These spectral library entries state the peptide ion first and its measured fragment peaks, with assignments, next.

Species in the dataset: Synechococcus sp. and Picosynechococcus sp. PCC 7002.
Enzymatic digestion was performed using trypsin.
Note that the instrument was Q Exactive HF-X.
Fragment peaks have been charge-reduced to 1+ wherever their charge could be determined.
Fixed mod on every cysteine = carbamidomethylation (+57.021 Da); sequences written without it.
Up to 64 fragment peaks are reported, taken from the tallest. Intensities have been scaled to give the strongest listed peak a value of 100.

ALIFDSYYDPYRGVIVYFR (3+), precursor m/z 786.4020
200.184	3	?
201.123	3	?
210.449	3	?
213.087	2	internal DP
213.159	2	internal VI
215.139	5	?
226.118	4	?
227.175	15	internal LI
232.140	4	?
233.165	11	internal IF-CO
243.134	5	?
253.189	3	?
261.159	3	internal IF
277.154	3	?
298.212	14	b3
301.187	3	?
305.160	2	y2-NH3
314.170	4	?
348.117	2	?
376.186	3	internal IFD
397.208	3	?
468.229	2	?
485.248	2	y3
510.290	2	?
528.307	2	?
535.251	2	?
551.275	2	?
626.849	3	y10-NH3++
684.360	3	y11-NH3++
692.874	3	y11++
702.411	2	?
759.383	13	?
765.351	3	?
774.395	7	y12++
788.460	4	?
802.408	2	?
830.434	3	?
853.494	3	y7
890.453	2	?
917.499	6	?
928.458	3	b16-NH3++
944.491	3	?
957.957	11	?
1002.037	4	?
1039.538	3	?
1059.530	3	?
1066.057	7	?
1100.557	10	?
1152.639	2	?
1231.654	3	?
1252.669	4	y10-NH3
1269.706	99	y10
1319.678	4	?
1466.740	4	?
1572.785	4	?
1604.802	2	?
1710.855	12	y13
1797.889	57	y14
1912.918	43	y15
1931.008	6	?
2042.975	7	y16-NH3
2059.980	100	y16
2131.090	6	?
2173.060	32	y17
Conf.: 0.99